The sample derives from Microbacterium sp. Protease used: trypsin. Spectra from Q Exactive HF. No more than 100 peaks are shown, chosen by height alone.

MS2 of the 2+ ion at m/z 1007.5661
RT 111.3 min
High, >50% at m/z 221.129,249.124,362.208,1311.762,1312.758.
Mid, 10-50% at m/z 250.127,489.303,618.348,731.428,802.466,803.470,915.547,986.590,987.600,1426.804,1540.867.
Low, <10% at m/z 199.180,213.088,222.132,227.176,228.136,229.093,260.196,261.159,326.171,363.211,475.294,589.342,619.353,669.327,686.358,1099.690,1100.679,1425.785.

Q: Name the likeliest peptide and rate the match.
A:
  TFLLNNPDIALAIETQIK: 0.99

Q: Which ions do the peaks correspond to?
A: [(260.196, "y2"), (489.303, "y4"), (618.348, "y5"), (731.428, "y6"), (802.466, "y7"), (915.547, "y8"), (986.590, "y9"), (1099.690, "y10"), (1311.762, "y12"), (1425.785, "y13"), (249.124, "b2"), (362.208, "b3"), (475.294, "b4"), (589.342, "b5"), (686.358, "b6-NH3"), (221.129, "a2"), (199.180, "LL-CO internal"), (213.088, "PD internal"), (227.176, "LL internal"), (228.136, "LN internal"), (229.093, "NN internal"), (261.159, "FL internal"), (326.171, "PDI internal"), (222.132, "a2+i"), (250.127, "b2+i"), (363.211, "b3+i"), (619.353, "y5+i"), (803.470, "y7+i"), (987.600, "y9+i"), (1312.758, "y12+i")]